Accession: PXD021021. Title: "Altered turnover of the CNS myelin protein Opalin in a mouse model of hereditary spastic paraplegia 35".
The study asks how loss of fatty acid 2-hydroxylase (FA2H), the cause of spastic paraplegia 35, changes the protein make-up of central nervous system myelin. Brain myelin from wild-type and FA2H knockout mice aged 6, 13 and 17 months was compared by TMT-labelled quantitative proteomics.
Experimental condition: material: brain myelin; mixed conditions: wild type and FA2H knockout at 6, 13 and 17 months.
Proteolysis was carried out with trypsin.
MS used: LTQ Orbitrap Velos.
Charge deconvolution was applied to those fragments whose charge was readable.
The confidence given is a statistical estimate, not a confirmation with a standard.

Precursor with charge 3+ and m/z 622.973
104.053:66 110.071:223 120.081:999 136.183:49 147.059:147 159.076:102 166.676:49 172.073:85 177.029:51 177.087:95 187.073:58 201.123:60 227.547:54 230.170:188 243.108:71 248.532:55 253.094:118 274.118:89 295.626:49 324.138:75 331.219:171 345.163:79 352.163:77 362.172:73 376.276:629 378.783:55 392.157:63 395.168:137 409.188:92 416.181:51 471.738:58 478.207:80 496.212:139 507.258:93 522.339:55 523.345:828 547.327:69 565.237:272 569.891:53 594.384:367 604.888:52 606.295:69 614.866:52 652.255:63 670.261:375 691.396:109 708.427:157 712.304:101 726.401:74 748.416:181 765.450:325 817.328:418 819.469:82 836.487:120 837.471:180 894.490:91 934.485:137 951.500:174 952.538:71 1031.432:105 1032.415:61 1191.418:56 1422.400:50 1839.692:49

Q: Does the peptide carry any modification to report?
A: Yes, this peptide carries propionamide on C6 and a TMT 6/10/11-plex tag on K15.

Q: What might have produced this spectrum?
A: HDAATC[+71.0371]FVDAGNAFK[+229.1629] (confidence 99%)

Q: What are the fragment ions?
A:
- 110.071: immonium H
- 120.081: immonium F
- 159.076: internal-DA-CO
- 172.073: internal-GN
- 187.073: internal-DA
- 230.170: intact tag
- 243.108: internal-AGN
- 253.094: b2
- 362.172: internal-FVD
- 376.276: y1
- 395.168: b4
- 478.207: b5-H2O
- 496.212: b5
- 523.345: y2
- 594.384: y3
- 652.255: b6-H2O
- 670.261: b6
- 691.396: y4-NH3
- 708.427: y4
- 748.416: y5-NH3
- 765.450: y5
- 817.328: b7
- 819.469: y6-NH3
- 836.487: y6
- 934.485: y7-NH3
- 951.500: y7
- 1031.432: b9

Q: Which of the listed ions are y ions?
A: y1, y2, y3, y4, y5, y6 and y7.